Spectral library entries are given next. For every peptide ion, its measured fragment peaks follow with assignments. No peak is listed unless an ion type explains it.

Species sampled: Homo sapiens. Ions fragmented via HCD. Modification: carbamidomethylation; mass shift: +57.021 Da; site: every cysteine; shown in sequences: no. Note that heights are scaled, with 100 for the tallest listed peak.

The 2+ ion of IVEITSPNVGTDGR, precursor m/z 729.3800
175.119[13] <y1>; 185.165[94] <a2>; 197.128[17] <internal IT-18>; 212.103[5] <internal PN>
213.160[84] <b2>; 214.118[11] <internal NV>; 215.139[30] <internal IT>; 225.123[9] <internal EI-18>
229.118[23] <internal VE>; 232.140[43] <y2>; 243.134[10] <internal EI>; 342.203[73] <b3>
347.165[4] <y3>; 505.236[31] <y5>; 604.305[11] <y6>; 798.373[4] <y8-17>
815.401[100] <y8>; 902.432[64] <y9>; 985.472[4] <y10-18>; 1003.478[95] <y10>
1116.562[30] <y11>; 1245.607[22] <y12>
Assignment confidence: 90%

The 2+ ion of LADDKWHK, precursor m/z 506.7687
110.072[14] <imm. H>; 129.103[46] <y1-18>; 130.087[22] <y1-17>; 147.114[35] <y1>
157.135[94] <a2>; 185.130[57] <b2>; 266.163[30] <y2-18>; 284.174[42] <y2>
300.156[16] <b3>; 324.148[22] <internal WH>; 348.188[13] <y5-18^2+>; 357.192[24] <y5^2+>
405.701[17] <y6-18^2+>; 414.706[33] <y6^2+>; 441.220[34] <y7-18^2+>; 450.225[77] <y7^2+>
452.244[13] <y3-18>; 470.255[36] <y3>; 497.763[41] <prec-18^2+>; 567.270[9] <internal DKWH>
598.350[26] <y4>; 695.365[9] <y5-18>; 713.377[31] <y5>; 729.361[16] <b6>
810.394[23] <y6-18>; 828.405[100] <y6>; 838.426[12] <a7>; 866.421[23] <b7>
881.434[15] <y7-18>; 899.443[64] <y7>
Assignment confidence: 99%